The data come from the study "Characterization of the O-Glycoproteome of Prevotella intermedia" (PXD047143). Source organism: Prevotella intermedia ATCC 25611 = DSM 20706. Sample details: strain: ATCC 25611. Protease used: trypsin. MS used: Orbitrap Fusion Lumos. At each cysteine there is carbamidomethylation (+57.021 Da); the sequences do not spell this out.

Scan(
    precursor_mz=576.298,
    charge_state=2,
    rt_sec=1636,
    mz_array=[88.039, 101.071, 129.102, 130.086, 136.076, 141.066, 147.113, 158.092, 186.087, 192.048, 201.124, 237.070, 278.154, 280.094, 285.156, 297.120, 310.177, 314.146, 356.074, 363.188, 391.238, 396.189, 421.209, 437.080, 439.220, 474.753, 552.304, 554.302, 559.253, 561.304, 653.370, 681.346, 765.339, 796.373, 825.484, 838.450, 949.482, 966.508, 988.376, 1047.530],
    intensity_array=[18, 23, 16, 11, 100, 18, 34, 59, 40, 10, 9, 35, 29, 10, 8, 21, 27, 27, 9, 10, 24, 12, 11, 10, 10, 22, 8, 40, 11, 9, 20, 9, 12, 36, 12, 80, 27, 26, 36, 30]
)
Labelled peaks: 101.071 -> imm. Q | 129.102 -> y1-H2O+ | 130.086 -> y1-NH3+ | 136.076 -> imm. Y | 147.113 -> y1+ | 158.092 -> a2+ | 186.087 -> b2+ | 278.154 -> y2+ | 285.156 -> int(GQV) | 297.120 -> b3-NH3+ | 314.146 -> b3+ | 391.238 -> y3+ | 554.302 -> y4+ | 653.370 -> y5+ | 838.450 -> y7+ | 949.482 -> y8-NH3+ | 966.508 -> y8+
Best match: NAQGQVYLMK
Match probability: 0.99
Chemical formula: C50H82N14O15S | Explained intensity: 61% | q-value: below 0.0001 | Measured neutral mass: 1150.581 Da